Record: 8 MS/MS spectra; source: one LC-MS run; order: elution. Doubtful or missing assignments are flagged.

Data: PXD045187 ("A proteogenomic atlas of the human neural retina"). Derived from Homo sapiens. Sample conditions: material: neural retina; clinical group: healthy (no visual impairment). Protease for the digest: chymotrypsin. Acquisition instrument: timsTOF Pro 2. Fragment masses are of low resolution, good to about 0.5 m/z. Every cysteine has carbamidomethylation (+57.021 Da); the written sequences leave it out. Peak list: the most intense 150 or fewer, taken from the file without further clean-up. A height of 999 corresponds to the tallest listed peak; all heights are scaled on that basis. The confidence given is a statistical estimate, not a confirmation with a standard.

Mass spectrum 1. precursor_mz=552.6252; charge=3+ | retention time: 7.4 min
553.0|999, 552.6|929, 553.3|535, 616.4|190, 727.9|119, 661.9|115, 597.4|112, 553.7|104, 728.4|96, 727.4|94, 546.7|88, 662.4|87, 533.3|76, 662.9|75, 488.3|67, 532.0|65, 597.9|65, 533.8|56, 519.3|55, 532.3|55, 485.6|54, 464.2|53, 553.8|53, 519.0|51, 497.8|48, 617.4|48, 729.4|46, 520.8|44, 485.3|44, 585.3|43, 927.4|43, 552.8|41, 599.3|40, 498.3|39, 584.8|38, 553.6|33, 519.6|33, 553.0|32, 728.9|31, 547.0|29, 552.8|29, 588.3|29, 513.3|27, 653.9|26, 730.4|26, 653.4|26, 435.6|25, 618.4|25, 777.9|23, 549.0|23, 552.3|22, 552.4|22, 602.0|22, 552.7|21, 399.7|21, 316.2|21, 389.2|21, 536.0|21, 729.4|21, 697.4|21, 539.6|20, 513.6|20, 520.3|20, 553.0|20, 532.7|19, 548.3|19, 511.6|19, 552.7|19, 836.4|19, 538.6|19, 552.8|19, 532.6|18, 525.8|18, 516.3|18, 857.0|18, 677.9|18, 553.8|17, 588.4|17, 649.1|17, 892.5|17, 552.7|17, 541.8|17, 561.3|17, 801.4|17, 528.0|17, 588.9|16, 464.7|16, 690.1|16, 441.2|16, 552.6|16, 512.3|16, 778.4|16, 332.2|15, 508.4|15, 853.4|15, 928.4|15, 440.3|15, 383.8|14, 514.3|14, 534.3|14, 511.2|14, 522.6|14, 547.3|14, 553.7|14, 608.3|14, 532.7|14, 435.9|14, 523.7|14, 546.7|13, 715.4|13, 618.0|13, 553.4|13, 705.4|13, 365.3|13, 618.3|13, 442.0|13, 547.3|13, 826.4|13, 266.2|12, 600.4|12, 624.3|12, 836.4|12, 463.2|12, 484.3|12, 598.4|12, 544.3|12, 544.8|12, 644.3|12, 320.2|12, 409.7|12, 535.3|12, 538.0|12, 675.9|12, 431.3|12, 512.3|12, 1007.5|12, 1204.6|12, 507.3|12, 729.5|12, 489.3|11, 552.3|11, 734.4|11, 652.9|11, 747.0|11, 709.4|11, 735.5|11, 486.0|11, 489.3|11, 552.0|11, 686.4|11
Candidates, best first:
- TTMEKAGAHLQGGAKR (confident, 99%)
PTMs: none
Monoisotopic mass: 1654.8573 Da
Residues the ladder does not order: G7-H9, G13-R16
Marked peaks:
616.4: y6
661.9: y13^2
597.4: y12^2
727.4: y14^2
546.7: parent-H2O^3
662.4: b6
533.3: y11^2
488.3: y5
464.2: b9^2
497.8: y10^2
617.4: y6 13C
520.8: b10^2
927.4: b9
584.8: b11^2
777.9: y15^2
316.2: b3-H2O
928.4: b9 13C
463.2: b4
644.3: b6-H2O
431.3: y4
489.3: y5 13C

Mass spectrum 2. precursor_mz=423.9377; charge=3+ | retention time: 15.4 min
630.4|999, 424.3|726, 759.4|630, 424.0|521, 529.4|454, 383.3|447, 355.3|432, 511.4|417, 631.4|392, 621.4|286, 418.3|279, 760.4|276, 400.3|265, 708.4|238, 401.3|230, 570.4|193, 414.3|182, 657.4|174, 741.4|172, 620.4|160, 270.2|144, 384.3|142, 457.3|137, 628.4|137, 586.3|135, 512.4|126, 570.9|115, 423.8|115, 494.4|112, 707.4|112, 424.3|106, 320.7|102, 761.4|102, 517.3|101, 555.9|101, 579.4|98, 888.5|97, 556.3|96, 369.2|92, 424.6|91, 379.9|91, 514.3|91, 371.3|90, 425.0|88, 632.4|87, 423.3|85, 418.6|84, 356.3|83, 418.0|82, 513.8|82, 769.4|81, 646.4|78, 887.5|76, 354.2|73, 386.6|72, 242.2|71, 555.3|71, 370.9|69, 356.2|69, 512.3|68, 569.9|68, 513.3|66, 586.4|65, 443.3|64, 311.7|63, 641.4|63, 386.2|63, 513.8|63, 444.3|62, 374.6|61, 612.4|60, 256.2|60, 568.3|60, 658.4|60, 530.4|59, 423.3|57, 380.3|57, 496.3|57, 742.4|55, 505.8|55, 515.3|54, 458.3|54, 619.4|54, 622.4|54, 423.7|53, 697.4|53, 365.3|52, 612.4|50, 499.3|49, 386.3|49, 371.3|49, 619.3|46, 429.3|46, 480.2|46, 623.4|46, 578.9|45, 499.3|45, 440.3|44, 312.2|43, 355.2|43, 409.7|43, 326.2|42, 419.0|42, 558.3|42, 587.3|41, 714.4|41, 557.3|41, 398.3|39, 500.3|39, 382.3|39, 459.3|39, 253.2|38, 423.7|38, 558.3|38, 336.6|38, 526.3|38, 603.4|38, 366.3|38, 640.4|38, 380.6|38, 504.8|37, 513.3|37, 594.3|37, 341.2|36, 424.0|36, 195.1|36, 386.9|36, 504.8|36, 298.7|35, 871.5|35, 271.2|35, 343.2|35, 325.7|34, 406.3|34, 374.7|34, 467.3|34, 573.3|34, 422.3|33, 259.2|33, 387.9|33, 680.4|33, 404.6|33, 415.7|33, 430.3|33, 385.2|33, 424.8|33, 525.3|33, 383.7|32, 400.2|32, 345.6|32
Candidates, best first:
- RIIKETQRLL (confident, 99%)
PTMs: none
Monoisotopic mass: 1268.7929 Da
Residues the ladder does not order: R1-I2, R8-L10
Marked peaks:
630.4: y5
759.4: y6
529.4: y4
383.3: b3
355.3: a3
511.4: b4
631.4: y5 13C
418.3: parent-H2O^3
760.4: y6 13C
401.3: y3
741.4: b6
270.2: b2
494.4: b4-NH3
320.7: b5^2
371.3: b6^2 or y6-H2O^2
887.5: y7
530.4: y4 13C
640.4: b5

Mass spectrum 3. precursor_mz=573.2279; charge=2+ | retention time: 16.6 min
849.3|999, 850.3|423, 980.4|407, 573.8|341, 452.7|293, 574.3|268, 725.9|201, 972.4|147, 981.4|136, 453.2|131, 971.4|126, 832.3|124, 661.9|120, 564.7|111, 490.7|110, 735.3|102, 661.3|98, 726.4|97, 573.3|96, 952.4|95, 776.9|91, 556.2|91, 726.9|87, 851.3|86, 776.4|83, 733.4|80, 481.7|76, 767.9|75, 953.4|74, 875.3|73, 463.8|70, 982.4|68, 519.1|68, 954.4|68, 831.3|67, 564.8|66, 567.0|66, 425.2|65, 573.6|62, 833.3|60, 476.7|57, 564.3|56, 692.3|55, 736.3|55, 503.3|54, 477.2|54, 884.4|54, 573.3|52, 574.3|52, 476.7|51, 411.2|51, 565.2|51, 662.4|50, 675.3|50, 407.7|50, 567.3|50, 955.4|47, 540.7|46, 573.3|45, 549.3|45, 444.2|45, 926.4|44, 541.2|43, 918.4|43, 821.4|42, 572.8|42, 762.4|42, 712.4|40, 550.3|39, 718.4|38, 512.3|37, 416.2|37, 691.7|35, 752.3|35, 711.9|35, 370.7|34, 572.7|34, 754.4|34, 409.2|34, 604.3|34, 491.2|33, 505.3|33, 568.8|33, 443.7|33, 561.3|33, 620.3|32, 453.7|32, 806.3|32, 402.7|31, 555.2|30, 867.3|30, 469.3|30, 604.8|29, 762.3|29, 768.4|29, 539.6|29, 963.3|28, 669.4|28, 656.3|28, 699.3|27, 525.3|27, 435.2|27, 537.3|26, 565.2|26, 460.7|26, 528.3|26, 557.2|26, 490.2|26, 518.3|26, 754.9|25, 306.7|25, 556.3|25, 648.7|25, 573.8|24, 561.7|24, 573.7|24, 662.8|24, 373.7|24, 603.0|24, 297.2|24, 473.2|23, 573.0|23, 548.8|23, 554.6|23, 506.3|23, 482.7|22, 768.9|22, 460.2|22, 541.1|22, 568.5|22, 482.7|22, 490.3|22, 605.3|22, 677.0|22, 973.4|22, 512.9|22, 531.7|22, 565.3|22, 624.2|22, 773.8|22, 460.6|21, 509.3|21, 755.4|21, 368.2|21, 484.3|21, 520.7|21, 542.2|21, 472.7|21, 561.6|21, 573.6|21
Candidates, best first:
- SSSSRDDNMF (confident, 99%)
PTMs: none
Monoisotopic mass: 1144.4455 Da
Residues the ladder does not order: S4-R5
Marked peaks:
849.3: b8
850.3: b8 13C
980.4: b9
981.4: b9 13C
971.4: y8
832.3: b8-NH3
490.7: b9^2
735.3: b7
952.4: a9
833.3: b8-NH3 13C
736.3: b7 13C
884.4: y7
411.2: y3
505.3: b5
620.3: b6
297.2: y2

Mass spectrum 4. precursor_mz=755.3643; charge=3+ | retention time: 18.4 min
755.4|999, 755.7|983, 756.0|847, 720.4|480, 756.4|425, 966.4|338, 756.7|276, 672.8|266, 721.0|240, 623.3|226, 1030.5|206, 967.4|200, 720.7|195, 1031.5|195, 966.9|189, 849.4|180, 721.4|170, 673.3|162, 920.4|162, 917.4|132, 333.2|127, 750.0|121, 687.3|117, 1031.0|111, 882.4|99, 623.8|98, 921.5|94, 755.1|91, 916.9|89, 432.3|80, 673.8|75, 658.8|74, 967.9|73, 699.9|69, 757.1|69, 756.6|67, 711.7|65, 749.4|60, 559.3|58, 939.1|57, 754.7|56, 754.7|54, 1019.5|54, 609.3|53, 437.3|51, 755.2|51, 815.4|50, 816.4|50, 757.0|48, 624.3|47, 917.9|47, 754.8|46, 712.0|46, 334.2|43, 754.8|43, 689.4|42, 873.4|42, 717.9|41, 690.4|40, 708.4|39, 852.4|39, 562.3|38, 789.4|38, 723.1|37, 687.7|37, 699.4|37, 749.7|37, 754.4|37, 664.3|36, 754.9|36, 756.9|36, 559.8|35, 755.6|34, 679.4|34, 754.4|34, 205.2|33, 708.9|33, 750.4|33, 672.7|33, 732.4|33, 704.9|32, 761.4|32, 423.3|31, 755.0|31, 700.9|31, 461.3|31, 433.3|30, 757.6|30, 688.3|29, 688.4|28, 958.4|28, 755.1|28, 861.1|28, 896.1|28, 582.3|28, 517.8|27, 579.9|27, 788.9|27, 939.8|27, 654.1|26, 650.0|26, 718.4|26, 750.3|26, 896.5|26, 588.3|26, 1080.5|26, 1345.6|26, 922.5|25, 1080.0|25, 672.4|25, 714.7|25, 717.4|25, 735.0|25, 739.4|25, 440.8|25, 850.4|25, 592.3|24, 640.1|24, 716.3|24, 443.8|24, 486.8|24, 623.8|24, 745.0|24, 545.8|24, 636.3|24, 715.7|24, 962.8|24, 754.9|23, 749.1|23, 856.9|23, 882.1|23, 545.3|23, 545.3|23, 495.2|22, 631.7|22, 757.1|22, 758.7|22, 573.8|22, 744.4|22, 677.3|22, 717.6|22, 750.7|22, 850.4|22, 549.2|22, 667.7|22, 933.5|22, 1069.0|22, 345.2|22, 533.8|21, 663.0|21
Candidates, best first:
- KWKSDEVDEQVACQEVKVS (confident, 99%)
PTMs: only the fixed ones
Monoisotopic mass: 2263.0791 Da
Residues the ladder does not order: K1-V7, D8-E9
Marked peaks:
720.4: b18^3
966.4: b16^2
672.8: b11^2
623.3: b10^2
1030.5: b17^2
849.4: y7
920.4: y8
333.2: y3
687.3: y12-H2O^2 or b17^3
921.5: y8 13C
916.9: b15^2
432.3: y4
749.4: parent-H2O^3
559.3: b9^2
1019.5: y9
437.3: b7^2
689.4: y6
873.4: b7
708.4: b12^2
852.4: b14^2
205.2: y2
433.3: y4 13C
850.4: y7 13C

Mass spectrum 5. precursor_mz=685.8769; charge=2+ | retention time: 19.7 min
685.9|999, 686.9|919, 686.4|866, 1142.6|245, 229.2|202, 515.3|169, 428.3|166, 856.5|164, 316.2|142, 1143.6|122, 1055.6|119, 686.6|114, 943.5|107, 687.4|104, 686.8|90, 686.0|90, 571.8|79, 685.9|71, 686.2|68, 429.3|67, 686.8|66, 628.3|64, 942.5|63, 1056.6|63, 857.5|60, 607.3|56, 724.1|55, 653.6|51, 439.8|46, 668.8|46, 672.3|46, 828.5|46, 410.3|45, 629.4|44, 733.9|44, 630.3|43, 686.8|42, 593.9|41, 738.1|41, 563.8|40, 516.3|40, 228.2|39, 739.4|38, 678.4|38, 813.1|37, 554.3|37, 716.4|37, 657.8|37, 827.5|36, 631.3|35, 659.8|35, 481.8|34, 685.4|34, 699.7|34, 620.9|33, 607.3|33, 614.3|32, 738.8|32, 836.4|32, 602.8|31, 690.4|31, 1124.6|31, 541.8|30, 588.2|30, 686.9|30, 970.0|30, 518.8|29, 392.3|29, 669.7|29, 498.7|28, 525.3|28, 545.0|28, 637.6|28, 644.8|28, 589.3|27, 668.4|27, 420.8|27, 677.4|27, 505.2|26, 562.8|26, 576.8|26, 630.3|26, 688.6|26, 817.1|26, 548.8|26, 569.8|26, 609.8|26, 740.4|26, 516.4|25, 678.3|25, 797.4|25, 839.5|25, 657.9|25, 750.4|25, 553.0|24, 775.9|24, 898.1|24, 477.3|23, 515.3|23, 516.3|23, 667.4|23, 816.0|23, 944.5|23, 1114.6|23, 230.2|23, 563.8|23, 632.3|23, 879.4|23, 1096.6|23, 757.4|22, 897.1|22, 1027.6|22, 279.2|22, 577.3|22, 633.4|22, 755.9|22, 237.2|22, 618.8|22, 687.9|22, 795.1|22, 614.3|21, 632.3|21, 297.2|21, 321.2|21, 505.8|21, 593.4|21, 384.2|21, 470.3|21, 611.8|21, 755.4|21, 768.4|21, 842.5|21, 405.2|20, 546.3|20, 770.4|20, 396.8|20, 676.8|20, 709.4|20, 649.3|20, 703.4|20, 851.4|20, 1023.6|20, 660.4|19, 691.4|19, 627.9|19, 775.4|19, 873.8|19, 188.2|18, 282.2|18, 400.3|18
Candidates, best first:
- GEKLSPKSDISPL (confident, 99%)
PTMs: none
Monoisotopic mass: 1369.7453 Da
Residues the ladder does not order: G1-K3, P6-S8, P12-L13
Marked peaks:
1142.6: b11
229.2: y2
515.3: b5
428.3: b4
856.5: y8
316.2: y3
1143.6: b11 13C
1055.6: b10
943.5: y9
571.8: b11^2
429.3: y4
942.5: b9
1056.6: y10
857.5: y8 13C
410.3: b4-H2O
827.5: b8
1124.6: b11-H2O
516.3: b5 13C
944.5: y9 13C
297.2: b3-H2O
400.3: a4

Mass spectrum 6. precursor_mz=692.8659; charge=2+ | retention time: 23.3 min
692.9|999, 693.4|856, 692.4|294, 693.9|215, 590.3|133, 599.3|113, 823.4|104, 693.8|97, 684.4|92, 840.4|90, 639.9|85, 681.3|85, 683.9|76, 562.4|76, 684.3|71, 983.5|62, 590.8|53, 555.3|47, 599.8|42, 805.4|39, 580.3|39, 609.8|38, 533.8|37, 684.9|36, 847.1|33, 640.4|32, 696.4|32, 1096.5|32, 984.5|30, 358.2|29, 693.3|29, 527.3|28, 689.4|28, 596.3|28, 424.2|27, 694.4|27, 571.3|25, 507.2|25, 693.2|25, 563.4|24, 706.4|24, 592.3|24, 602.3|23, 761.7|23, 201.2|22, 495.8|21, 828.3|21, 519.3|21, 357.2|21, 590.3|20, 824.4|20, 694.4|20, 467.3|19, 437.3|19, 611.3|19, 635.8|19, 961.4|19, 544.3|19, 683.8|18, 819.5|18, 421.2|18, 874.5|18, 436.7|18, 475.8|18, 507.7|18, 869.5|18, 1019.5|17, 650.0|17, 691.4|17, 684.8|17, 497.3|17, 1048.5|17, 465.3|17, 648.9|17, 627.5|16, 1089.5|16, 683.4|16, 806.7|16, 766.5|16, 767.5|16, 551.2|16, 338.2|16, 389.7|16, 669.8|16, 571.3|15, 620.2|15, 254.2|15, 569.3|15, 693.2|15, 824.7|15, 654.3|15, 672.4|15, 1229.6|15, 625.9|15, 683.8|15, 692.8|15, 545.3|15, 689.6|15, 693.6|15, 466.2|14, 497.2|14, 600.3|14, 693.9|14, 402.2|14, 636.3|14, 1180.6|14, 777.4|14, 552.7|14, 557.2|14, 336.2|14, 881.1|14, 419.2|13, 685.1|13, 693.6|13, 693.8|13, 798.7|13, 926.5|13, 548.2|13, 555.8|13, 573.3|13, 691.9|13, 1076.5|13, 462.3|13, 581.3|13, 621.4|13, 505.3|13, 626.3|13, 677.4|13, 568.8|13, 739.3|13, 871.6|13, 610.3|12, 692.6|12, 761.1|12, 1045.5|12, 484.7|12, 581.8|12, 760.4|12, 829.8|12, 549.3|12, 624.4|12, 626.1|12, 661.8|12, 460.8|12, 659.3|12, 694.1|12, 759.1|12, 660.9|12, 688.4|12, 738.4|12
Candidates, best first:
- HSIELNEPPLVH (likely, 70%)
- none of these (unlikely, 30%)
Marked peaks:
823.4: b7
683.9: parent-H2O^2
562.4: y5
580.3: b5
563.4: y5 13C
824.4: b7 13C
467.3: b4
465.3: y4
338.2: b3
1229.6: b11
581.3: b5 13C
677.4: b6-NH3

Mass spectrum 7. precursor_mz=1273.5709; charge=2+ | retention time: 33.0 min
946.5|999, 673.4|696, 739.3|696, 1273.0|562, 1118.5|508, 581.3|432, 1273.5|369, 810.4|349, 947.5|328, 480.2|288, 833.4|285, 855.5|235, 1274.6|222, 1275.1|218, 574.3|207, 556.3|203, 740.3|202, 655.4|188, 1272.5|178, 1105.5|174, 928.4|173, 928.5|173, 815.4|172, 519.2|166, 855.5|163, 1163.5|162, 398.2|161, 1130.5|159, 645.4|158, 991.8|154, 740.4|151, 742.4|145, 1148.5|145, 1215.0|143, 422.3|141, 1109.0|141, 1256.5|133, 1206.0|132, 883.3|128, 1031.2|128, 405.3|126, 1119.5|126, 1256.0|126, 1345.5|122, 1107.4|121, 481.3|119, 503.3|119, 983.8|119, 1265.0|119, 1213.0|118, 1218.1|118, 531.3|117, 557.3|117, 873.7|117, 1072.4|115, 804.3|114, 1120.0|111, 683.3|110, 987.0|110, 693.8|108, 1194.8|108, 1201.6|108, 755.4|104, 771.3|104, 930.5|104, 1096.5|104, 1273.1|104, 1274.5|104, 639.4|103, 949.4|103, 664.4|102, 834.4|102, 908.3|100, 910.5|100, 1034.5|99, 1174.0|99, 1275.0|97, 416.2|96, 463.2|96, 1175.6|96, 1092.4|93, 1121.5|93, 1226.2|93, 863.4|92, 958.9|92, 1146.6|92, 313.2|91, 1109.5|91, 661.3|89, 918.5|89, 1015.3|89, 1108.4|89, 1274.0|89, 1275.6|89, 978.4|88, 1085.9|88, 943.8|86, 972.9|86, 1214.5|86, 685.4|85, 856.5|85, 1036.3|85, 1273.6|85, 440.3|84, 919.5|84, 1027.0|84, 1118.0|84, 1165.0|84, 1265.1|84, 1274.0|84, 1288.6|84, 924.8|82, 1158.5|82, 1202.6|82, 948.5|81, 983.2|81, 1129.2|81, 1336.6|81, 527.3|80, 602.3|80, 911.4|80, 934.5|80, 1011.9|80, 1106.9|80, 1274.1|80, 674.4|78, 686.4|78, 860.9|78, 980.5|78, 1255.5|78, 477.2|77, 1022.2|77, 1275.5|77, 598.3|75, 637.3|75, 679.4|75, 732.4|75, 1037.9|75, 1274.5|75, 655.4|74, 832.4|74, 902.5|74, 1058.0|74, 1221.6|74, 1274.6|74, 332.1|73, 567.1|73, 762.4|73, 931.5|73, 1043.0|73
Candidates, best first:
- SQTVSAVCLPSASDDFAAGTTCVTT (confident, 99%)
PTMs: only the fixed ones
Monoisotopic mass: 2545.1312 Da
Residues the ladder does not order: S1-V4, P10-S11, D14-A17, G19-T20, C22-T25
Marked peaks:
946.5: b9
673.4: b7
739.3: y7
581.3: y5
810.4: y8
947.5: b9 13C
480.2: y4
833.4: b8
574.3: b6
556.3: b6-H2O
740.3: y7 13C
655.4: b7-H2O
928.4: b9-H2O
815.4: b8-H2O
398.2: b4-H2O
1130.5: b11
645.4: a7
1345.5: y13
481.3: y4 13C
503.3: b5
1201.6: b12
834.4: b8 13C
416.2: b4
863.4: y9-H2O
918.5: a9
1288.6: b13
1202.6: b12 13C
674.4: b7 13C

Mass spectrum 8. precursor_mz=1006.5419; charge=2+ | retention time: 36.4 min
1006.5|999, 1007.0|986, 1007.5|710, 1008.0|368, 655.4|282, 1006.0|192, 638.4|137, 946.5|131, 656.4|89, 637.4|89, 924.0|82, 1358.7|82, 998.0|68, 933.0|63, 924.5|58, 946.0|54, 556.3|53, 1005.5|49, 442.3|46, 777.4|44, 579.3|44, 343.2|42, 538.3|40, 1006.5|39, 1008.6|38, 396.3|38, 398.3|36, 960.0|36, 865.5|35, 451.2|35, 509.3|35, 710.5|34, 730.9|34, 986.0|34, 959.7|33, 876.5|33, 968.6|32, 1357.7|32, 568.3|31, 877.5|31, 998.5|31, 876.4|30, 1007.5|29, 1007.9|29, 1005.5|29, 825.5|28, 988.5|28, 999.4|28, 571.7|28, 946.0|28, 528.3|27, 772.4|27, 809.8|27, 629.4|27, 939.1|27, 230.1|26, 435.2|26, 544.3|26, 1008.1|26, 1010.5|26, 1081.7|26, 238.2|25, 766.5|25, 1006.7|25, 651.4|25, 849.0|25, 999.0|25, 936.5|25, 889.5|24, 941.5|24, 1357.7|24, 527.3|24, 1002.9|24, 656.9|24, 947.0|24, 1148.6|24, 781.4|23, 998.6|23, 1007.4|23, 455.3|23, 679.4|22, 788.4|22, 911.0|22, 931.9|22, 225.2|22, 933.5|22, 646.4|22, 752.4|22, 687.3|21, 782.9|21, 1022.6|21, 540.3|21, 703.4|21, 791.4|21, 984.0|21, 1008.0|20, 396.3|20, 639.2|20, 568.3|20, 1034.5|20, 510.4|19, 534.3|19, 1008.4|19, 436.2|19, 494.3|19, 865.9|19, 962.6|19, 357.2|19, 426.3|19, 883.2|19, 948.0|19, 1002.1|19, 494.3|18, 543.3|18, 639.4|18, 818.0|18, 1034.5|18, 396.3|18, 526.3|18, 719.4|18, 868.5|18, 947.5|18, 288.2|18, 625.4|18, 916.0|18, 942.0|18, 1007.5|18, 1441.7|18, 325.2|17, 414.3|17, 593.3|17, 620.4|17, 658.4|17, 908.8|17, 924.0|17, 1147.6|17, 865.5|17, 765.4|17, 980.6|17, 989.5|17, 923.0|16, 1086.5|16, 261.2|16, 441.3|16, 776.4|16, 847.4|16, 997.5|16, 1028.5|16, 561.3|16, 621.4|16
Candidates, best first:
- LQTVNVPIIDGAKEVSSLE (confident, 99%)
PTMs: none
Monoisotopic mass: 2011.0837 Da
Residues the ladder does not order: L1-T3, D10-A12, K13-E14, L18-E19
Marked peaks:
655.4: b6
638.4: b6-NH3
656.4: b6 13C
637.4: b6-H2O
556.3: b5
442.3: b4
343.2: b3
538.3: b5-H2O
865.5: b8
1357.7: y13
528.3: a5
435.2: y4
225.2: b2-NH3
752.4: b7
791.4: y7
639.2: b6-NH3 13C
1034.5: y10
534.3: y5
325.2: b3-H2O
414.3: a4
1147.6: y11
261.2: y2
847.4: b8-H2O